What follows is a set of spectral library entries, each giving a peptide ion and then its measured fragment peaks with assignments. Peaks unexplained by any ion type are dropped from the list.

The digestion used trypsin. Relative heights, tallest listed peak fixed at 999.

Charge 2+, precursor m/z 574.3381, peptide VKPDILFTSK
120.080 18 F immonium
129.102 999 y1-H2O
147.113 41 y1
211.144 15 b2-NH3
213.087 69 int PD
228.170 62 b2
234.145 29 y2
326.171 98 int PDI
335.193 47 y3
439.253 56 int PDIL
482.262 92 y4
586.324 46 int PDILF
595.346 66 y5
687.367 22 int PDILFT
708.434 96 y6
823.457 79 y7
902.495 37 y8-H2O
920.508 747 y8
1031.586 13 y9-NH3
1048.607 45 y9
Certainty: 0.99

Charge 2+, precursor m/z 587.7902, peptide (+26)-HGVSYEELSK
164.082 146 b1
221.104 140 b2
234.145 553 y2
320.172 166 b3
347.231 147 y3
552.256 160 b5-H2O
699.308 372 b6
800.363 175 a7
828.352 999 b7
855.399 177 y7
913.447 195 a8
941.435 311 b8
954.480 113 y8
1011.492 314 y9
Certainty: 0.85